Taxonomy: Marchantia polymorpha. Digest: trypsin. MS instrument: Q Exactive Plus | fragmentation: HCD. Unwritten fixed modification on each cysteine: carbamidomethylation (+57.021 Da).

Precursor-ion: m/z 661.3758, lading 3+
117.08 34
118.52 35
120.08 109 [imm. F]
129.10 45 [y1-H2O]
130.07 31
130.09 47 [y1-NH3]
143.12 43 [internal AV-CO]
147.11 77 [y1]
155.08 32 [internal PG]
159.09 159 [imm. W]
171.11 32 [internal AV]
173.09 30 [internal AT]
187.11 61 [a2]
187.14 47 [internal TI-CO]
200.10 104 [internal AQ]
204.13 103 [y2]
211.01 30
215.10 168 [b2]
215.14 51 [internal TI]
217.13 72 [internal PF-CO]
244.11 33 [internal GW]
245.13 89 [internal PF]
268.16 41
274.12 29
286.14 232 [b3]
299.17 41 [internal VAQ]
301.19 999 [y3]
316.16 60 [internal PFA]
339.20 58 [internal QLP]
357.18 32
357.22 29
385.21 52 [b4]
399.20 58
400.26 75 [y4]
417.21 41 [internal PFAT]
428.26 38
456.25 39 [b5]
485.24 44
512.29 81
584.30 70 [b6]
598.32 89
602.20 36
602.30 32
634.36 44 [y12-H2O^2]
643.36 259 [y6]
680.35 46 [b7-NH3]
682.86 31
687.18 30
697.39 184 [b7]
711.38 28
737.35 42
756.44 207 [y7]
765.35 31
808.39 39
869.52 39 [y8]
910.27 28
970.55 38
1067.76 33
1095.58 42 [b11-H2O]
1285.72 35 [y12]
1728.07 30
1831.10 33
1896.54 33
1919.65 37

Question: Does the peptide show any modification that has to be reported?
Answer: Nope.

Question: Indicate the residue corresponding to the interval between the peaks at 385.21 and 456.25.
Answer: Peak-to-peak difference 71.04; matches alanine (A), residue mass 71.04.

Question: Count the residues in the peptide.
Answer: 19 amino acid residues.

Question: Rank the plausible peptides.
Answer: VDAVAQLPFATIIGWVPGK (confidence 0.99)

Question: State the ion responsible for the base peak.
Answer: The signal at m/z 301.19 corresponds to y3, namely the last 3 residues (PGK), charge 1+.

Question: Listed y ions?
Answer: y1, y2, y3, y4, y6, y7, y8 and y12.